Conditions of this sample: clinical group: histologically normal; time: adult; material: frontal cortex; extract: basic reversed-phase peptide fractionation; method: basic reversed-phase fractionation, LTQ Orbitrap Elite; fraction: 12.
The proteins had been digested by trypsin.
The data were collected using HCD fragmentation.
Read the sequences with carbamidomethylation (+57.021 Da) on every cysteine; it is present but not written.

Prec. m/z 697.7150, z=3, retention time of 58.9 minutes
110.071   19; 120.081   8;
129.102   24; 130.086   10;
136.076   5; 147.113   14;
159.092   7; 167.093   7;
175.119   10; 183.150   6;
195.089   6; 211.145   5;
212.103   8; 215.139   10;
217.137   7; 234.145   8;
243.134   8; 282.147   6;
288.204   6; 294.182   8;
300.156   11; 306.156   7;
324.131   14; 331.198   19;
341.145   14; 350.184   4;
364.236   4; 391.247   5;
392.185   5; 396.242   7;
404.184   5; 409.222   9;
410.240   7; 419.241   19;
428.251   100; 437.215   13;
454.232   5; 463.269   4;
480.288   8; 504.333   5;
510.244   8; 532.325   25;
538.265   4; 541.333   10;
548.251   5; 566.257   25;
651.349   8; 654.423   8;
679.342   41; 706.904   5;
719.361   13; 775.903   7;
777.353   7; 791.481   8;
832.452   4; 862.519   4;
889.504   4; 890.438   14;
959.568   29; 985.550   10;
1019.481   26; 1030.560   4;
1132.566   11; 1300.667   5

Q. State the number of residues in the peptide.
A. Its length is 19 residues.

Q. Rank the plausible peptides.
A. LEGHELPNELPAHLLPPSK 0.99

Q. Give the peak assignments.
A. imm. H = 110.071, y1-18 = 129.102, y1-17 = 130.086, y1 = 147.113, internal-GH-28 = 167.093, internal-LP-28 = 183.150, internal-GH = 195.089, internal-LP = 211.145, internal-PN = 212.103, a2 = 215.139, y2 = 234.145, b2 = 243.134, b3-18 = 282.147, b3 = 300.156, internal-PAH = 306.156, internal-EGH = 324.131, y3 = 331.198, internal-PNE = 341.145, internal-HLL = 364.236, y7(2+) = 396.242, a4 = 409.222, y4-18 = 410.240, internal-LPAH = 419.241, y4 = 428.251, b4 = 437.215, internal-ELPN = 454.232, y9(2+) = 480.288, b9(2+) = 510.244, internal-PAHLL = 532.325, a5 = 538.265, y5 = 541.333, b5-18 = 548.251, b5 = 566.257, a6 = 651.349, y6 = 654.423, b6 = 679.342, y13(2+) = 706.904, b13(2+) = 719.361, b14(2+) = 775.903, y7 = 791.481, b15(2+) = 832.452, y8 = 862.519, b8 = 890.438, y9 = 959.568, b9 = 1019.481, b10 = 1132.566, b12 = 1300.667

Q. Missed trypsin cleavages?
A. No site was missed.

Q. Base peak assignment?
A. You are looking at y4 at m/z 428.251, which corresponds to the last 4 residues (PPSK), charge 1+.